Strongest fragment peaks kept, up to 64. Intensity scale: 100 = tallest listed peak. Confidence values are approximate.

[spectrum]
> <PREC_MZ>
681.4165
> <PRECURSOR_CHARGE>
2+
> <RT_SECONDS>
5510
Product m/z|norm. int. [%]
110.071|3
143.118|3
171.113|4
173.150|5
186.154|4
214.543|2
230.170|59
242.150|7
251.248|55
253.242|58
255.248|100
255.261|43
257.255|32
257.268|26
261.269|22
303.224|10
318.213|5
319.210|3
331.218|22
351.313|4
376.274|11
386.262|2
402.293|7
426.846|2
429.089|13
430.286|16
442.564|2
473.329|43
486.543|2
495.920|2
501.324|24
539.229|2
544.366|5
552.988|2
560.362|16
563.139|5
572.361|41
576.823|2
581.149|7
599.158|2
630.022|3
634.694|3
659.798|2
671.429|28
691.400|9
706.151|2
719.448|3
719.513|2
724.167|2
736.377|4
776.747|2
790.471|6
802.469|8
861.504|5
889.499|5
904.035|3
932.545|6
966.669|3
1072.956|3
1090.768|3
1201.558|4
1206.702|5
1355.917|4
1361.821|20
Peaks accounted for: y1 (376.274) | y2 (473.329) | y3 (560.362) | y4 (691.400) | y5 (790.471) | y6 (861.504) | y7 (932.545) | b1 (331.218) | b2 (430.286) | b3 (501.324) | b4 (572.361) | b5 (671.429) | b6 (802.469) | b7 (889.499) | a1 (303.224) | a2 (402.293) | a4 (544.366) | prec (1361.821) | int. VAA (242.150) | whole tag (230.170)
Leading candidate: [TMT6plex]-TVAAVMSPK[TMT6plex] (99%)
Modifications: a TMT 6/10/11-plex tag on the N-terminus and a TMT 6/10/11-plex tag on K9; Formula: C55[13C]8H110N12[15N]2O16S; Precursor mass error: +2.2 ppm; Intensity explained: 43%; Backbone bonds with an ion: 8 of 8; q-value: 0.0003; From protein: ER membrane protein complex subunit 1 (A0A3Q2C949); Organism: Cyprinodon variegatus; Observed mass: 1360.818 Da; Order not shown by the fragments: none

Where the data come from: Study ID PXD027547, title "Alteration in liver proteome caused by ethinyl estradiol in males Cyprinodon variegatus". The sample was taken from Cyprinodon variegatus. Conditions of this sample: run type: fraction series; material: liver; sex: male; TMT mix: 5 ethinyl estradiol 100 ng/L pools and 5 solvent control (DMSO) pools; time: 7 days exposure. Proteins were digested with trypsin. Measurements were performed with LTQ Orbitrap Elite as the instrument.